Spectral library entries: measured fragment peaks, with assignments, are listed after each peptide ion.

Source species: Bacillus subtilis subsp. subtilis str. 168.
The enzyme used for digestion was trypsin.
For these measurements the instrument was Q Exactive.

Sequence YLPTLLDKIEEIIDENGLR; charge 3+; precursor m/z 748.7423
ion 136.0757: 100 "imm. Y"; ion 249.1597: 80 "a2"; ion 816.4205: 51 "y7"; ion 703.3375: 51 "y6"; ion 1187.5872: 30 "y10";
ion 588.3094: 27 "y5"; ion 199.1080: 22 "int. PT"; ion 171.1129: 22 "int. GL"; ion 1058.5447: 19 "y9"; ion 294.1819: 18 "int. LPT-18";
ion 277.1548: 18 "b2"; ion 129.1026: 17; ion 312.1922: 17 "int. LPT"; ion 181.0971: 16 "int. PT-18"; ion 929.5035: 15 "y8";
ion 459.2664: 15 "y4"; ion 1039.5634: 14; ion 1300.6718: 13 "y11"; ion 540.3035: 11 "int. PTLLD"; ion 175.1189: 11 "y1";
ion 315.2021: 11; ion 984.5436: 9 "y17^2+"; ion 781.4806: 8; ion 1969.0602: 8; ion 668.3981: 8 "int. PTLLDK";
ion 215.1397: 7 "int. TL"; ion 1152.6617: 6; ion 120.0809: 6; ion 425.2778: 6 "int. LPTL"; ion 244.1297: 6 "int. DK";
ion 841.4668: 5; ion 199.1806: 5 "int. LL-28"; ion 183.1491: 4 "int. LP-28"; ion 345.2249: 4 "y3"; ion 1543.7913: 4 "y13";
ion 470.2953: 4 "int. LLDK"; ion 147.1131: 4; ion 243.1354: 4 "int. IE"; ion 1124.6490: 4; ion 1428.7833: 3 "b12";
ion 397.2809: 3; ion 119.0495: 3; ion 365.1824: 3; ion 728.3775: 3; ion 102.0553: 3 "imm. E";
ion 187.1445: 3 "int. TL-28"; ion 1153.6475: 3; ion 885.4789: 3 "y15^2+"; ion 227.1752: 2 "int. LL"; ion 372.1754: 2 "int. IEE";
ion 229.1176: 2 "int. LD"; ion 101.0717: 2; ion 383.1905: 2; ion 357.2144: 2 "int. LDK"; ion 684.4229: 2;
ion 936.5128: 2; ion 211.1456: 2 "int. LP"; ion 226.1190: 2; ion 910.5145: 2; ion 169.0970: 2;
ion 342.2038: 2 "int. LLD"; ion 388.1846: 2; ion 288.2034: 2 "y2"; ion 197.1281: 1 "int. TL-18"
Reliability: high, 99%

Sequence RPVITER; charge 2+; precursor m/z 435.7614
ion 870.5148: 100 "parent"; ion 175.1190: 59 "y1"; ion 714.4135: 40 "y6"; ion 157.1085: 32 "y1-18"; ion 853.4860: 21;
ion 473.3098: 19; ion 112.0871: 17 "imm. R-17"; ion 282.0022: 16; ion 811.4656: 16; ion 696.4008: 14 "b6";
ion 187.0716: 13; ion 129.1023: 13; ion 136.0755: 12; ion 159.0758: 10; ion 158.0923: 10 "y1-17";
ion 371.2389: 9; ion 286.1386: 8; ion 328.9393: 8; ion 518.2919: 7 "y4"; ion 169.1330: 7;
ion 102.0554: 6 "imm. E"; ion 668.4066: 6 "a6"; ion 228.9771: 6; ion 466.3109: 6 "b4"; ion 586.3907: 5;
ion 327.2012: 5; ion 617.3584: 5 "y5"; ion 237.1342: 5 "b2-17"; ion 141.0651: 5; ion 275.2088: 5;
ion 115.0871: 5; ion 116.0707: 5; ion 140.0812: 4; ion 426.7568: 4 "parent-18^2+"; ion 192.0689: 4;
ion 147.1129: 4; ion 197.1275: 4; ion 567.3597: 4 "b5"; ion 327.9479: 4; ion 549.3456: 3 "b5-18";
ion 211.6045: 3; ion 338.0322: 3; ion 370.1708: 3; ion 269.1245: 3; ion 185.1649: 3;
ion 211.5804: 2; ion 670.3950: 2; ion 438.3175: 2 "a4"; ion 376.2548: 2; ion 110.0716: 2;
ion 194.0655: 2; ion 679.3815: 2 "b6-17"; ion 685.4538: 2; ion 217.2186: 2; ion 130.0868: 2;
ion 124.0384: 2; ion 346.9471: 2; ion 366.3801: 2; ion 337.4392: 2; ion 199.1072: 2;
ion 455.2913: 2; ion 344.2207: 2
Reliability: high, 99%

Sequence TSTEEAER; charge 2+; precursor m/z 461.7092
ion 161.0920: 100 "a2"; ion 734.3311: 91 "y6"; ion 504.2406: 72 "y4"; ion 633.2826: 65 "y5"; ion 189.0870: 52 "b2";
ion 175.1190: 49 "y1"; ion 143.0814: 40; ion 129.1024: 38; ion 116.0707: 37; ion 375.1985: 36 "y3";
ion 821.3626: 33 "y7"; ion 257.1388: 23; ion 285.1340: 22; ion 171.0762: 22 "b2-18"; ion 147.1127: 21;
ion 110.0714: 20; ion 218.1501: 19; ion 203.1014: 15 "int. TE-28"; ion 231.0960: 12 "int. TE"; ion 213.0861: 12 "int. TE-18";
ion 272.1229: 11 "b3-18"; ion 254.1123: 10; ion 145.0599: 10; ion 102.0548: 10 "imm. E"; ion 185.0912: 10;
ion 393.1745: 10; ion 130.0859: 9; ion 615.2660: 8; ion 276.1547: 8; ion 204.1333: 8;
ion 245.1302: 7; ion 215.1140: 7; ion 158.0924: 7 "y1-17"; ion 217.1361: 7; ion 304.1617: 7 "y2";
ion 486.2303: 7 "y4-18"; ion 427.2115: 6; ion 445.2205: 6; ion 443.2254: 6; ion 203.1206: 5;
ion 211.8578: 5; ion 406.1810: 5; ion 785.3403: 5; ion 226.1169: 5; ion 211.8816: 5;
ion 312.1172: 4; ion 200.1024: 4; ion 210.0865: 4; ion 338.1598: 4; ion 159.0907: 4;
ion 241.0794: 4; ion 282.1075: 3; ion 287.1328: 3 "y2-17"; ion 358.1691: 3 "y3-17"; ion 631.3251: 3;
ion 597.2697: 3; ion 716.3126: 3; ion 129.0762: 3; ion 393.6687: 3; ion 775.2863: 3;
ion 314.1838: 2; ion 115.0869: 2; ion 127.0503: 2; ion 140.0701: 2
Reliability: high, 99%

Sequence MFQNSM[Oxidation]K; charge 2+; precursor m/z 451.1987
ion 251.1216: 100 "a2"; ion 104.0533: 63 "imm. M"; ion 120.0812: 53 "imm. F"; ion 206.1004: 37; ion 212.3985: 28;
ion 706.3503: 28 "y6-64"; ion 542.2578: 25; ion 129.1025: 18 "y1-18"; ion 623.2846: 17 "y5"; ion 138.0549: 16;
ion 101.0714: 15 "imm. Q"; ion 495.2250: 11 "y4"; ion 770.3555: 10 "y6"; ion 606.2526: 9 "y5-17"; ion 279.1160: 9 "b2";
ion 559.2824: 9 "y5-64"; ion 541.2762: 8; ion 276.1346: 7 "int. FQ"; ion 317.1791: 7; ion 165.1033: 6;
ion 381.1805: 6 "y3"; ion 132.0806: 6; ion 192.0689: 5; ion 916.0650: 5; ion 130.2026: 5;
ion 734.7938: 5; ion 141.9436: 5; ion 126.0550: 4; ion 142.7677: 4; ion 144.0658: 4;
ion 604.6118: 4; ion 116.9035: 4
Reliability: high, 99%